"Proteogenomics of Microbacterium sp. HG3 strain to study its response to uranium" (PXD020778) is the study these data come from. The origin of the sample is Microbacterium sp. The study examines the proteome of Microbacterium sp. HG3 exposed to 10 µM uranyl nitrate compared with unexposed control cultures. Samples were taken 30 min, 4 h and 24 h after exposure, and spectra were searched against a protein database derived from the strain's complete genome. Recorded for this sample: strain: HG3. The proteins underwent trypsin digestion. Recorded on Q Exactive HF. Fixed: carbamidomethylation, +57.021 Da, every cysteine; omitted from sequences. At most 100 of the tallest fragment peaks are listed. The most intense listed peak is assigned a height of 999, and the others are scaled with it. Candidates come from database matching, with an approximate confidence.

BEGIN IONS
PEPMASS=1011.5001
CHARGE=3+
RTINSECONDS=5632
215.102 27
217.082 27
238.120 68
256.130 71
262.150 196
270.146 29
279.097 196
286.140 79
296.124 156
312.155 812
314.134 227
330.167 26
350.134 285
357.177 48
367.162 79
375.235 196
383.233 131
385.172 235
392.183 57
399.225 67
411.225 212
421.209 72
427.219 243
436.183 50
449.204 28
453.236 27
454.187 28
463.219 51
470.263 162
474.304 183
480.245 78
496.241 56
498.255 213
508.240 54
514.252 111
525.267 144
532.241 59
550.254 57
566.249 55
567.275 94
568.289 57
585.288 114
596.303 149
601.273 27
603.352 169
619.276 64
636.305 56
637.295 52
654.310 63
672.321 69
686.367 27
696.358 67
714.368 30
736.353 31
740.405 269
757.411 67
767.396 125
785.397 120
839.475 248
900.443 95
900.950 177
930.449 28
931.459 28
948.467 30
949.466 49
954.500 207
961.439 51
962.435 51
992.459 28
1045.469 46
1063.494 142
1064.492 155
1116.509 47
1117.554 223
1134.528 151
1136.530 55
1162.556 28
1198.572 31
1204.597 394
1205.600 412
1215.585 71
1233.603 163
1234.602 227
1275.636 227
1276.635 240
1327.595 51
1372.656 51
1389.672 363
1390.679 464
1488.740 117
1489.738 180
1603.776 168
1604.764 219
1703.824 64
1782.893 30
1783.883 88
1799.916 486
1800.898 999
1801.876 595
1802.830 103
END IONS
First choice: APSELSSLYDAVPVDVNASYDVHEVISR
How sure: 99%
Competing matches: none found
Calculated monoisotopic mass: 3031.4775 Da | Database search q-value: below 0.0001 | Order not fixed by the main ion series: A1-S3, P13-V14, S27-R28
Identified fragments: 215.102: int(VD), 217.082: int(SE), 238.120: b3-H2O, 256.130: b3, 262.150: y2, 279.097: int(YD), 286.140: int(DAV), 296.124: int(PSE-H2O), 312.155: int(PVD), 314.134: int(PSE), 330.167: int(SEL), 350.134: int(YDA), 357.177: a4, 367.162: b4-H2O, 375.235: y3, 385.172: b4, 392.183: int(LYD), 411.225: int(VPVD), 427.219: int(PSEL), 436.183: int(NASY), 449.204: int(YDAV), 463.219: int(LYDA), 470.263: a5, 474.304: y4, 480.245: b5-H2O, 498.255: b5, 514.252: int(PSELS), 525.267: int(PVDVN), 567.275: b6-H2O, 585.288: b6, 596.303: int(PVDVNA), 603.352: y5, 654.310: b7-H2O, 672.321: b7, 736.353: y13-NH3^2, 740.405: y6, 757.411: a8, 767.396: b8-H2O, 785.397: b8, 839.475: y7, 900.443: y16^2, 900.950: y16^2 iso1, 930.449: b9-H2O, 931.459: b9-H2O iso1, 948.467: b9, 954.500: y8, 1045.469: b10-H2O, 1063.494: b10, 1064.492: b10 iso1, 1116.509: b11-H2O, 1117.554: y9, 1134.528: b11, 1204.597: y10, 1205.600: a12, 1215.585: b23^2, 1233.603: b12, 1234.602: b12 iso1, 1275.636: y11, 1276.635: y11 iso1, 1372.656: y12-NH3, 1389.672: y12, 1390.679: y12 iso1, 1488.740: y13, 1489.738: y13 iso1, 1603.776: y14, 1799.916: y16